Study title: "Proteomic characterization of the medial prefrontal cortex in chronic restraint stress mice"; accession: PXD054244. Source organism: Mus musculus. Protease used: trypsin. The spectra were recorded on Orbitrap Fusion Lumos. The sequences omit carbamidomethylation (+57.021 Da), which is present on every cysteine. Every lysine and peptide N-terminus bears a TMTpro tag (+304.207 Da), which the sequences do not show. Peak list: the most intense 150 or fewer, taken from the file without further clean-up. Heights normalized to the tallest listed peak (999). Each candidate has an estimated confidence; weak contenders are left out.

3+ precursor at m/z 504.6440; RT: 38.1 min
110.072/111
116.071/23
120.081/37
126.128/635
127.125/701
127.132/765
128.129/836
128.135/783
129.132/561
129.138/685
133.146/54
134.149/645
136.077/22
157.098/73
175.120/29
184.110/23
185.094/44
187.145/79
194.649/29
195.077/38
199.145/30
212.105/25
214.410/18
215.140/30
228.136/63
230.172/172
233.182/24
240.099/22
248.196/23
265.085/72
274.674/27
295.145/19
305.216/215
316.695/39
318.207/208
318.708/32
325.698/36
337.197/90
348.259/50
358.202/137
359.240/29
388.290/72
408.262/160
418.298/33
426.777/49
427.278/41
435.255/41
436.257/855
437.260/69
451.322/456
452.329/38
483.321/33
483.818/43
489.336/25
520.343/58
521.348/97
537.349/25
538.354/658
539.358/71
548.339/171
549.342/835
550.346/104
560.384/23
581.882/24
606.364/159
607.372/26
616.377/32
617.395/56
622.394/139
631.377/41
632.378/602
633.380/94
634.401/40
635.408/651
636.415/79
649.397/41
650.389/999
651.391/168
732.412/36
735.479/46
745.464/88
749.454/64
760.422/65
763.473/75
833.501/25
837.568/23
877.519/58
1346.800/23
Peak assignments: y(1) at 451.322, y(2) at 538.354, y(3) at 635.408, y(3)^2+ at 318.207, y(4) at 749.454, b(1) at 436.257, b(2) at 549.342, b(3) at 650.389, b(4) at 763.473, b(5) at 877.519, y(2)-18 at 520.343, y(3)-18 at 617.395, b(3)-18 at 632.378, b(4)-18 at 745.464, a(1) at 408.262, a(2) at 521.348, a(3) at 622.394, a(4) at 735.479, int. PS-28 at 157.098, int. NP-28 at 184.110, int. PS at 185.094, int. LT-28 at 187.145, int. NP at 212.105, int. LT at 215.140, int. IN at 228.136, tag ion at 305.216, reporter ion at 126.128, reporter ion at 127.125, reporter ion at 127.132, reporter ion at 128.129, reporter ion at 128.135, reporter ion at 129.132, reporter ion at 129.138, reporter ion at 133.146, reporter ion at 134.149, y(3)^2+ iso1 at 318.708, b(1) iso1 at 437.260, y(1) iso1 at 452.329, y(2) iso1 at 539.358, b(2) iso1 at 550.346, b(3)-18 iso1 at 633.380, y(3) iso1 at 636.415, b(3) iso1 at 651.391
Likeliest peptide: MLTINPSK, 99%
Formula: C55[13C]14H120N12[15N]4O18S
Precursor error: +4.2 ppm
Bonds covered: 7 of 7
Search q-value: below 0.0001
Taxon: Mus musculus
Residues the ladder does not order: none